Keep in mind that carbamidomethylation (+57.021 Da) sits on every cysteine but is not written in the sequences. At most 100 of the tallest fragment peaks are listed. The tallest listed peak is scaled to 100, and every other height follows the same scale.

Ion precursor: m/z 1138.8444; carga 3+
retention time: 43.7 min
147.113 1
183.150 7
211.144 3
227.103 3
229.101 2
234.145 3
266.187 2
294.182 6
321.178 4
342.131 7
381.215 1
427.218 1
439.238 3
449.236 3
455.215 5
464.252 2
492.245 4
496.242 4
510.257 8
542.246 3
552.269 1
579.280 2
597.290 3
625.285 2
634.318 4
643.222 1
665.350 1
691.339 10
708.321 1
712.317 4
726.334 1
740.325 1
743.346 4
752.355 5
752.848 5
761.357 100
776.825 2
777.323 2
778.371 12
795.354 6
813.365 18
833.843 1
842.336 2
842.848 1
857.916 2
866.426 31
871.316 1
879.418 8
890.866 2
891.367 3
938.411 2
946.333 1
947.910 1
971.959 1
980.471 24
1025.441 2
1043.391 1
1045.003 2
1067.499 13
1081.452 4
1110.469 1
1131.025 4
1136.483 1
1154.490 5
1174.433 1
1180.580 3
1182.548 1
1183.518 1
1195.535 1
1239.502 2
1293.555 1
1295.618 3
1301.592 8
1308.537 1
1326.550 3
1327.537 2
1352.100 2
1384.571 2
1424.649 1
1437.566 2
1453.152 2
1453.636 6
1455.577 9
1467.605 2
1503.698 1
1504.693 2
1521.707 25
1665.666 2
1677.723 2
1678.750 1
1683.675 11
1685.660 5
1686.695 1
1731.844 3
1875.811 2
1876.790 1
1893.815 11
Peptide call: ESPPVSDTPDEGDEPMPIPEDLSTTSGGQQSSK - 0.99
Intensity explained: 85%
Cleavages seen: 23 of 32
Protein: DNA-binding protein Ikaros (IKZF1, Q13422)
Organism: Homo sapiens
Observed mass: 3413.511 Da
What each peak is: y15(2+) (761.36) | y17(2+) (866.43) | y15 (1521.71) | y10 (980.47) | b8 (813.37) | y11 (1067.50) | y8 (778.37) | b16 (1683.68) | b18 (1893.82) | y7 (691.34) | b14 (1455.58) | b5 (510.26) | y25(2+) (1301.59) | y9 (879.42) | internal PDE (342.13) | internal PI-28 (183.15) | b8-18 (795.35) | internal PPV (294.18) | internal IPED (455.22) | b11 (1154.49) | y15-17(2+) (752.85) | y15-18(2+) (752.36) | internal PPVSD (496.24) | y3 (321.18) | b7 (712.32) | y22(2+) (1131.03) | b5-18 (492.25) | y6 (634.32) | internal PMPI (439.24) | y17 (1731.84) | b6 (597.29) | y12 (1180.58) | y13 (1295.62) | internal PEDLS (542.25) | y4 (449.24) | internal PI (211.14) | y2 (234.15) | internal EP (227.10) | y20(2+) (1045.00) | y26(2+) (1352.10) | b16-18 (1665.67) | b14-18 (1437.57) | b6-18 (579.28) | b18-18 (1875.81) | y17-17(2+) (857.92) | internal PM (229.10) | b10 (1025.44) | y15-17 (1504.69) | y1 (147.11) | y14 (1424.65) | y15-18 (1503.70) | internal PDEGDE (643.22) | y19-17(2+) (971.96) | internal PIPEDL (665.35) | b13-18 (1308.54) | b11-18 (1136.48) | internal SPPV (381.22) | internal PIPED (552.27) | y23(2+) (1195.54)

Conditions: Organism: Homo sapiens. The enzyme used for digestion was trypsin. Ion dissociation was performed by HCD.